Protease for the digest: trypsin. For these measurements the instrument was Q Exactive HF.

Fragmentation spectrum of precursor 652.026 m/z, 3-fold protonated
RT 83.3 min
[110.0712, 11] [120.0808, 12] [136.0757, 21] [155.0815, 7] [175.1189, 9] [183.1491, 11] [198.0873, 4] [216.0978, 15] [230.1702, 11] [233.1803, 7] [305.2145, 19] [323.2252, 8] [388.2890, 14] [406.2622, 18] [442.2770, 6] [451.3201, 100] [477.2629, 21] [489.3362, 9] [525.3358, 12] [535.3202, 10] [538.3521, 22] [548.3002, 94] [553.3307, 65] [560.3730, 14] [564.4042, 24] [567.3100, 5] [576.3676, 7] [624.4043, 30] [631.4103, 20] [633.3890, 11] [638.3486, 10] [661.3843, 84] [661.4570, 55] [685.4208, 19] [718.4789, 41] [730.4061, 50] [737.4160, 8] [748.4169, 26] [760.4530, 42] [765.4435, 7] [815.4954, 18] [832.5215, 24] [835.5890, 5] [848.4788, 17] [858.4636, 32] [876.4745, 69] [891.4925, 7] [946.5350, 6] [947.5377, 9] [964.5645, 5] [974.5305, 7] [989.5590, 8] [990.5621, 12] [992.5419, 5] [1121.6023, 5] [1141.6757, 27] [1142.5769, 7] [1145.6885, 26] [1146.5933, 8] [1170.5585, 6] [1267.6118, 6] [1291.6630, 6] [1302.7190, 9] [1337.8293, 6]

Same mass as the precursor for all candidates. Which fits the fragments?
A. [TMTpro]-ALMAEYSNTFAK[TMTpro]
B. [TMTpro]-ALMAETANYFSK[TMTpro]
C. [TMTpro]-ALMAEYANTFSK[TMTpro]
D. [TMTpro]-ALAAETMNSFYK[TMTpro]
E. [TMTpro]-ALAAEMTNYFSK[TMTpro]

Candidate E, [TMTpro]-ALAAEMTNYFSK[TMTpro]. Totals of matched b and y ions: 2 for A, 6 for B, 4 for C, 7 for D and 10 for E.

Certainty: confident
Peak assignments: 120.0808 immonium F, 136.0757 immonium Y, 305.2145 intact tag, 451.3201 y1, 489.3362 b2, 538.3521 y2, 560.3730 b3, 631.4103 b4, 685.4208 y3, 760.4530 b5, 848.4788 y4, 891.4925 b6, 974.5305 b7-H2O, 992.5419 b7